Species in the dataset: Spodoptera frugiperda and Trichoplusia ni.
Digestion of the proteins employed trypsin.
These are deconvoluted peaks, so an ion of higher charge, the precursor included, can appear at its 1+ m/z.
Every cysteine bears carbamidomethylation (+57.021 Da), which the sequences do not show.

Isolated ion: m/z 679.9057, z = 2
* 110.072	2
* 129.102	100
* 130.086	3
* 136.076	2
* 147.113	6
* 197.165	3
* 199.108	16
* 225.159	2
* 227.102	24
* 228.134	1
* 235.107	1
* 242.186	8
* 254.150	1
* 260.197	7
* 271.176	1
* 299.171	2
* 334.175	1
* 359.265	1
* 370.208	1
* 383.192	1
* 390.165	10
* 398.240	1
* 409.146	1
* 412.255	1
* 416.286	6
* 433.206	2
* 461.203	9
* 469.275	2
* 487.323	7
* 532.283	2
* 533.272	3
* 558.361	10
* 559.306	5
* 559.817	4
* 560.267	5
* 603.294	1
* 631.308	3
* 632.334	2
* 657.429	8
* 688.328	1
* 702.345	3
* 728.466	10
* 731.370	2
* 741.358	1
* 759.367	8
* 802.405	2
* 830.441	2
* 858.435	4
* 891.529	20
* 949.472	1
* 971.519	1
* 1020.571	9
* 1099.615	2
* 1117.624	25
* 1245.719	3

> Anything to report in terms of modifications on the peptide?
No reportable modification.

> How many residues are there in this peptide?
A total of 13 residues.

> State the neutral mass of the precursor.
Take the m/z, subtract 1.00728, multiply what remains by 2, and you get 1357.797 Da.

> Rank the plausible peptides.
LKPEYAVAAGVLK, secure

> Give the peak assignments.
129.102,y1-H2O
130.086,y1-NH3
136.076,immonium Y
147.113,y1
225.159,b2-NH3
228.134,int(AGV)
242.186,b2
260.197,y2
299.171,int(VAAG)
334.175,int(YAV)
359.265,y3
390.165,int(PEY)
416.286,y4
461.203,int(PEYA)
487.323,y5
558.361,y6
560.267,int(PEYAV)
631.308,int(PEYAVA)
657.429,y7
728.466,y8
891.529,y9
1020.571,y10
1099.615,b11
1117.624,y11
1245.719,y12

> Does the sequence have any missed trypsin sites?
There are none.